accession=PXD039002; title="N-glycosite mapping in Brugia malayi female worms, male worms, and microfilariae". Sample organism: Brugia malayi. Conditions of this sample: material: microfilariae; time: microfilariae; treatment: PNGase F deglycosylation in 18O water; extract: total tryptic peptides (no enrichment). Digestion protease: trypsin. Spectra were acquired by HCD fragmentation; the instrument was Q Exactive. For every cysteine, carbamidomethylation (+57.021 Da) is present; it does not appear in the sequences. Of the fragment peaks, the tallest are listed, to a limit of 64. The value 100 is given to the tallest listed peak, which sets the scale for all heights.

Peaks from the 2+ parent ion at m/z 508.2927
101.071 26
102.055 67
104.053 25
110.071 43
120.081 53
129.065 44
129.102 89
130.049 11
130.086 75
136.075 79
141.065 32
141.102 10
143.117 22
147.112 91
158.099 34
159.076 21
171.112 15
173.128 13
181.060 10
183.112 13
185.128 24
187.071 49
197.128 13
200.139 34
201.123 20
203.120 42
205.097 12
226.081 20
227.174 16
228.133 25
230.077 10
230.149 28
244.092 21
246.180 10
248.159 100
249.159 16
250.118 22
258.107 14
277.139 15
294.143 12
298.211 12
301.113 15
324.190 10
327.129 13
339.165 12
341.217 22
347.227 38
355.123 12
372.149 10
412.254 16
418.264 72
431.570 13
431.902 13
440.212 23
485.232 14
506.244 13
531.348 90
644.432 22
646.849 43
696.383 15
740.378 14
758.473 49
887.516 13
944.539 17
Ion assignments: 101.07 a2; 102.06 E immonium; 129.07 b2; 129.10 y1-H2O; 130.09 y1-NH3; 147.11 y1; 230.15 y2-H2O; 248.16 y2; 258.11 b3; 298.21 LLA internal; 301.11 GEN internal; 341.22 NLL internal; 347.23 y3; 355.12 b4-NH3; 372.15 b4; 412.25 NLLA internal; 418.26 y4; 485.23 b5; 531.35 y5; 644.43 y6; 758.47 y7; 887.52 y8; 944.54 y9
First choice: AGENLLAVTK [0.99]
Calculated monoisotopic mass: 1014.5710 Da
Error: -0.1 ppm
Intensity explained: 51%
Backbone bonds with an ion: 9 of 9
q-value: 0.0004
Source protein: FXNA-like protease (Bm1828, A0A0H5SIY5)
Protein positions: 344-353
Taxon: Brugia malayi
Neutral mass: 1014.571 Da